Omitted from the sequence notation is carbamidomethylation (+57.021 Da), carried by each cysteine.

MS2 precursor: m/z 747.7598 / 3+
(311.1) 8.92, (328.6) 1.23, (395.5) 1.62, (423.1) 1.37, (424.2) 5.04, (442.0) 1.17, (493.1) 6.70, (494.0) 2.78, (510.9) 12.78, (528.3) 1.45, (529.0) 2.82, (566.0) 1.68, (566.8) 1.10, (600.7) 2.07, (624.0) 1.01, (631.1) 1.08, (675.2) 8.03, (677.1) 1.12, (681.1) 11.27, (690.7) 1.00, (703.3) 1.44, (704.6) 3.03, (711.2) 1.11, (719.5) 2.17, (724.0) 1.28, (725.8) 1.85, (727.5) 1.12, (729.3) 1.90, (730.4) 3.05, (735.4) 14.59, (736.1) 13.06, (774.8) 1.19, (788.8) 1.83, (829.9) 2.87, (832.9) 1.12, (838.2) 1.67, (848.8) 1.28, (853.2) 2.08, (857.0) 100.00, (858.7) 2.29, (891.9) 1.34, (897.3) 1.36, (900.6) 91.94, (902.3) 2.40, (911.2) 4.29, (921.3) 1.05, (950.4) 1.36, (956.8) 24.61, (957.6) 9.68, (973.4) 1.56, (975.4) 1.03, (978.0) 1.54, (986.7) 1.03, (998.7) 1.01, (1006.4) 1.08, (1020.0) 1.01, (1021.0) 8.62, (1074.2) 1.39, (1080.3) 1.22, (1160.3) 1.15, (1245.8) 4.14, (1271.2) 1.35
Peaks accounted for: y10 (1245.8), y14++ (857.0), y15++ +S (900.6), y15+++ (600.7), y16++ +L (956.8), y17++ +Q (1021.0), y17+++ (681.1), y17-H2O+++ (675.2), b3-H2O (311.1), b4-H2O (424.2), y12-NH3++ or y12-H2O++ (735.4)
Match: EAQLSPEQILEFEKVVILR
Certainty: very strong, 99%
Modified residues: none; Theoretical neutral mass: 2240.2416 Da; Precursor error: +7.1 ppm; Cleavages seen: 5 of 18; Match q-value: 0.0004; Organism: Trichococcus patagoniensis; Stretches of unproven order: E1-A2, P6-I9, L10-R19

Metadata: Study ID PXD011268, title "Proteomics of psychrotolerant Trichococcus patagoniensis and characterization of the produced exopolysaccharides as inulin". Sample organism: Trichococcus patagoniensis. Sample conditions: strain: DSM 18806T; material: cells; treatment: growth at 0 °C; extract: French press lysate, in-gel tryptic digest; fraction: gel slice b. Cleaved with trypsin. Mass spectrometer: LTQ Orbitrap. Fragmentation method: CID. Fragments were measured at unit resolution, so match them within 0.5 m/z.